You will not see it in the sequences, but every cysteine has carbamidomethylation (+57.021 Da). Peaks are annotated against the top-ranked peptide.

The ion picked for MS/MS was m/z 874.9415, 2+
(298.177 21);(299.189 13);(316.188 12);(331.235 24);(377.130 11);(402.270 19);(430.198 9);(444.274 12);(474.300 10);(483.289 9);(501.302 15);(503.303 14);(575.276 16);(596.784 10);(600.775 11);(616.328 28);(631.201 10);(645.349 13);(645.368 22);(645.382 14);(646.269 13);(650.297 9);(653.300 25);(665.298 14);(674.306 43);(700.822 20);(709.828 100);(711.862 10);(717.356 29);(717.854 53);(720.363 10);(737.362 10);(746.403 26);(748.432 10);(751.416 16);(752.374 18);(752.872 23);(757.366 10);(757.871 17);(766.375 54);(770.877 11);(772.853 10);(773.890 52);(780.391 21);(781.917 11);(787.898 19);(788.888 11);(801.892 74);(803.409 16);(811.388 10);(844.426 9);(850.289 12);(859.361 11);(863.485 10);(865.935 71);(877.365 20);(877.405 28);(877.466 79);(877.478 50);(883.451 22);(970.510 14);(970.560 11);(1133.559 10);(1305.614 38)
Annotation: 298.177 b3-H2O; 316.188 b3; 331.235 y3; 402.270 y4; 444.274 b4; 483.289 b5-H2O; 501.302 b5; 600.775 b11-H2O++; 616.328 b6; 645.349 y6; 653.300 y12++; 665.298 b12-H2O++; 674.306 b12++; 700.822 b13-H2O++; 709.828 b13++; 717.356 y13++; 746.403 y7; 757.366 b14-H2O++; 757.871 b14-NH3++; 766.375 b14++; 773.890 y14++; 801.892 b15++; 865.935 p-H2O++; 883.451 y8; 970.510 y9; 1133.559 y10; 1305.614 y12
Proposed sequence: TTLKGDYSHTNEAIAK - confident, 99%
Theoretical neutral mass: 1747.8741 Da
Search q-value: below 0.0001
Order taken from the database: N11-E12

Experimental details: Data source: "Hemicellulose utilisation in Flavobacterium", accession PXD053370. Species of origin: Flavobacterium sp. F52. The peptides result from digestion with trypsin. Acquisition instrument: Orbitrap Fusion.